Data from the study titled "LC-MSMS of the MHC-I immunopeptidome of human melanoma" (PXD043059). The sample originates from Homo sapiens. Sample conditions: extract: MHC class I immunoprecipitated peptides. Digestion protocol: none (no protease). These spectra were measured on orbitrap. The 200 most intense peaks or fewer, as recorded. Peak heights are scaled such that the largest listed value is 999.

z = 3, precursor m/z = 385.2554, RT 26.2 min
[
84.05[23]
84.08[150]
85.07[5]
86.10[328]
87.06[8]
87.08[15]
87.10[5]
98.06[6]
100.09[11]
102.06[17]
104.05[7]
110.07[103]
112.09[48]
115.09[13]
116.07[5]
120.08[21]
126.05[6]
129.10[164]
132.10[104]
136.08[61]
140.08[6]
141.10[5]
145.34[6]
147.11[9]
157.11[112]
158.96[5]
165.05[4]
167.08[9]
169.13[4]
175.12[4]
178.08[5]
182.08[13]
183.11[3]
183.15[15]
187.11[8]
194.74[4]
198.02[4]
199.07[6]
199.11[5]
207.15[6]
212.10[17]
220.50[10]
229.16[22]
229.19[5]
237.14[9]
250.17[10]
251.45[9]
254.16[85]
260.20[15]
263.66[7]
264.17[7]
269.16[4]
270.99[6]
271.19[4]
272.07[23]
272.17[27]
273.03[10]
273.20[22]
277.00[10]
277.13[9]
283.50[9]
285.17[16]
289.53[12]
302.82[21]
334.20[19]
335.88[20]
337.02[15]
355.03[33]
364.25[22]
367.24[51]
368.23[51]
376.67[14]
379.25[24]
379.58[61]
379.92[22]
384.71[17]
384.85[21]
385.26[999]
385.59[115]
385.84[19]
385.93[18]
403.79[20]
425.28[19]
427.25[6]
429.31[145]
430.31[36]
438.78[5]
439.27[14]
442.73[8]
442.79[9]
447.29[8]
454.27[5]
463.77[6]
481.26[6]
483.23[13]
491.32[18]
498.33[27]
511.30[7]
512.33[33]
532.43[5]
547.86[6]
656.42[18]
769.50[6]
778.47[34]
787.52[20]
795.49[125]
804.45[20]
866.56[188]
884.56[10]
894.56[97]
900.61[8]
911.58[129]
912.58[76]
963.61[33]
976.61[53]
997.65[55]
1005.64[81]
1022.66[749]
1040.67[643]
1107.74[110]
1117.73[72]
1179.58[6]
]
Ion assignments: K-NH3 immonium 84.08 | L/I immonium 86.10 | L/I immonium 13C 87.10 | R-NH3 immonium 112.09 | y1 132.10 | b3-H2O++ 175.12 | b2-NH3 237.14 | b2 254.16 | y2 260.20 | b6++ 334.20 | b3 367.24 | precursor-H2O+++ 379.25 | precursor-NH3+++ 379.58 | precursor-NH3+++ 13C 379.92 | precursor+++ 385.26 | precursor+++ 13C 385.59 | precursor+++ 13C2 385.93 | b8-H2O++ 438.78 | b8-NH3++ 439.27 | b5 511.30 | y7-H2O 769.50 | b7-NH3 778.47 | y7 787.52 | b7 795.49 | b8 894.56 | y8 900.61 | y9 997.65 | b9-NH3 1005.64 | b9 1022.66
Call: RPIGSRKVKL (prob. 99%)
Formula: C51H96N18O12
Calculated monoisotopic mass: 1152.7455 Da
Precursor error: -1.0 ppm
Matched intensity: 53%
Bonds covered: 8 of 9
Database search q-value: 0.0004
Stretches of unproven order: G4-S5